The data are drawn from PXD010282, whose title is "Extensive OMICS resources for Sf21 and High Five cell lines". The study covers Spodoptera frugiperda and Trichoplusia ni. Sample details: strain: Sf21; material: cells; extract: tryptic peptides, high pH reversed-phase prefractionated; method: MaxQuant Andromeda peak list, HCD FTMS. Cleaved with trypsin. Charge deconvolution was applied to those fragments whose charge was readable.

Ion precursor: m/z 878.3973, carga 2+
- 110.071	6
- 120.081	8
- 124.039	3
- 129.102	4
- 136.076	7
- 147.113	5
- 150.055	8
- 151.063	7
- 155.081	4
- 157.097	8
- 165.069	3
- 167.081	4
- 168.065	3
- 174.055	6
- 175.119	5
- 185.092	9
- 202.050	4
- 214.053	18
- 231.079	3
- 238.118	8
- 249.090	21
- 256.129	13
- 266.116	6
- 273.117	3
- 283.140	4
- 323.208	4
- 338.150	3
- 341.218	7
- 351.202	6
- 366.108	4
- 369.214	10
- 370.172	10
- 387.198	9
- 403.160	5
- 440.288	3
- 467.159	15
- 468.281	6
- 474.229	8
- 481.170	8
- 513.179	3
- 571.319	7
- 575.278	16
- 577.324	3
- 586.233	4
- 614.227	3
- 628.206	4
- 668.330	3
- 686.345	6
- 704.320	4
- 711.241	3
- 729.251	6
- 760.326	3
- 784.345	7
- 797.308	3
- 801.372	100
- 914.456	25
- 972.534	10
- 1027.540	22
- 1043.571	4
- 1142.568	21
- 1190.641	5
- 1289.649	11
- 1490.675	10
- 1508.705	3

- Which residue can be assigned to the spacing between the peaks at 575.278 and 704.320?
  Gap 129.042: glutamate (E), residue mass 129.043.

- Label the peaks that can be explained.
  387.198 y3 | 474.229 y4 | 575.278 y5 | 704.320 y6 | 801.372 y7 | 914.456 y8 | 1027.540 y9 | 1142.568 y10 | 249.090 b2 | 467.159 b3 | 614.227 b4 | 729.251 b5 | 273.117 y2-NH3 | 370.172 y3-NH3 | 784.345 y7-NH3 | 1490.675 y12-NH3 | 185.092 b2-CH4SO | 231.079 b2-H2O | 403.160 b3-CH4SO | 711.241 b5-H2O | 586.233 a4 | 481.170 int W[Dioxidation]FD | 513.179 int M[Oxidation]W[Dioxidation]F | 628.206 int M[Oxidation]W[Dioxidation]FD | 668.330 int PETSPR | 120.081 imm(F)

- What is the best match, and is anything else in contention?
  * TM[Oxidation]W[Dioxidation]FDLLPETSPRD (very likely)

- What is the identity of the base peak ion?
  m/z 801.372, ion y7, the last 7 residues (PETSPRD), charge 1+.

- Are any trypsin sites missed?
  Missed sites: 1, after R13.